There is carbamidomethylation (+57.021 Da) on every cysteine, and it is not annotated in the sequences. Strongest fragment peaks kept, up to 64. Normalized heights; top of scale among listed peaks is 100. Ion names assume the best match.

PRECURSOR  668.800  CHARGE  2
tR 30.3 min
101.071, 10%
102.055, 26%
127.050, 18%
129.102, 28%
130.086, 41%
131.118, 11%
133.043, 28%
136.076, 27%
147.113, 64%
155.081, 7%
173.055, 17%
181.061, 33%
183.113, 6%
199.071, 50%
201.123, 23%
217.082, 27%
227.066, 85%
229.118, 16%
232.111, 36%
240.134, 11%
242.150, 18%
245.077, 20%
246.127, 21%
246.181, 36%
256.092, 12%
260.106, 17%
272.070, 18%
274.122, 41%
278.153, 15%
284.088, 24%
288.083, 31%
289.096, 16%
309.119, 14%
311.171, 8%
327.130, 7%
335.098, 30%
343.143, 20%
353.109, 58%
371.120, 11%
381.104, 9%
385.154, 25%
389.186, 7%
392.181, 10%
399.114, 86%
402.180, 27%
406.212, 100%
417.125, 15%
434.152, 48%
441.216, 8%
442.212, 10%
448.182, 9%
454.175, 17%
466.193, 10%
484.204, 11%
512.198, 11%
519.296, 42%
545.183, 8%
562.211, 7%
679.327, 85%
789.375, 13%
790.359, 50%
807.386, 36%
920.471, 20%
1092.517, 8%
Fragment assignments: 147.113: y1 +K | 246.181: y2 +V | 406.212: y3 +C | 519.296: y4 +L | 679.327: y5 +C | 807.386: y6 +Q | 920.471: y7 +L | 1092.517: y9 +GD | 245.077: b2 +ED | 417.125: b4 +GD | 129.102: y1-18 | 130.086: y1-17 | 389.186: y3-17 | 790.359: y6-17 | 227.066: b2-18 | 284.088: b3-18 | 399.114: b4-18 | 512.198: b5-18 | 102.055: a1 | 217.082: a2 | 173.055: internal-DG | 201.123: internal-DL-28 | 229.118: internal-DL | 232.111: internal-CV-28 | 242.150: internal-LQ | 246.127: internal-CL-28 | 260.106: internal-CV | 274.122: internal-CL | 288.083: internal-DGD | 289.096: internal-QC | 402.180: internal-LQC | 434.152: internal-CLC | 562.211: internal-QCLC | 101.071: imm(Q) | 133.043: imm(C(cam))
Sequence: EDGDLQCLCVK 99%
Modified residues: only the fixed ones; Elemental formula: C53H89N15O21S2; Matched intensity: 71%; Cleavages seen: 8 of 10; Stretches of unproven order: E1-D2, G3-D4

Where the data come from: The sample was obtained from Homo sapiens. Experimental condition: clinical group: histologically normal; time: adult; material: platelets; extract: basic reversed-phase peptide fractionation; method: basic reversed-phase fractionation, LTQ Orbitrap Velos; fraction: 24. The spectra were recorded with HCD fragmentation.